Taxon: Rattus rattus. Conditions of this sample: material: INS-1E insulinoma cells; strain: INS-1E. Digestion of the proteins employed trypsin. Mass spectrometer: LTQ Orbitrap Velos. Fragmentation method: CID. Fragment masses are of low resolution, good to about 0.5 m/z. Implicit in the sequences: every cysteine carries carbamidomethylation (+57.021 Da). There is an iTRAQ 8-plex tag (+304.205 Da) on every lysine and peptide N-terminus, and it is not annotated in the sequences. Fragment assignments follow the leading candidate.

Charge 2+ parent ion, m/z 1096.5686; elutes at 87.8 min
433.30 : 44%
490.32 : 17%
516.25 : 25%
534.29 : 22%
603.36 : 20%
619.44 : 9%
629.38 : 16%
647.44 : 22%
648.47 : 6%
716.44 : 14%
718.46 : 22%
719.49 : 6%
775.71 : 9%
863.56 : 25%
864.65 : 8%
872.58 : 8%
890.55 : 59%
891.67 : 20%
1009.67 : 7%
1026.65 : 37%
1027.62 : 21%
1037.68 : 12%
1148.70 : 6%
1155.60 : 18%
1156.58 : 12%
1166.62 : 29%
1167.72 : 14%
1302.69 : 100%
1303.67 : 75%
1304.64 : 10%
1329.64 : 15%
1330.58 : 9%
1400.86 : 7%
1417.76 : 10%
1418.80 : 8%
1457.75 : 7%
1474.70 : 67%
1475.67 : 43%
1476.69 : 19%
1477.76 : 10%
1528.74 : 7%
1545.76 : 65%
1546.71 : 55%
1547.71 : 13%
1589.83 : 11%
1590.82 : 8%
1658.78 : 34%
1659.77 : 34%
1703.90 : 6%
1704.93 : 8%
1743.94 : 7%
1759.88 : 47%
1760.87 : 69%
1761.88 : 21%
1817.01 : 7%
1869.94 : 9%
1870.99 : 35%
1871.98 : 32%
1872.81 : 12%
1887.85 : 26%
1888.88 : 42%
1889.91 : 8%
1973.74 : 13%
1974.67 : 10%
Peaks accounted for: 433.30 b1, 516.25 b2-H2O, 534.29 b2, 603.36 y5, 619.44 a3, 629.38 b3-H2O, 647.44 b3, 648.47 b3 13C, 716.44 y6, 718.46 b4, 719.49 b4 13C, 863.56 y7, 864.65 y7 13C, 872.58 b6-H2O, 890.55 b6, 891.67 b6 13C, 1026.65 y8, 1027.62 y8 13C, 1037.68 b7, 1148.70 b8-H2O, 1155.60 y9, 1156.58 y9 13C, 1166.62 b8, 1167.72 b8 13C, 1302.69 y10, 1303.67 y10 13C, 1329.64 b9, 1330.58 b9 13C, 1400.86 y11-NH3, 1417.76 y11, 1418.80 y11 13C, 1457.75 y12-NH3, 1474.70 y12, 1475.67 y12 13C, 1528.74 y13-NH3, 1545.76 y13, 1546.71 y13 13C, 1589.83 b11, 1590.82 b11 13C, 1658.78 y14, 1659.77 y14 13C, 1703.90 b12, 1704.93 b12 13C, 1759.88 y15, 1817.01 b13
Suggested sequence: QTIAGDFEYFLNLNSR
Posterior probability: 99%
Chemical formula: C92[13C]7H150N25[15N]O30; Error: +0.5 ppm; Explained intensity: 75%; Backbone bonds with an ion: 13 of 15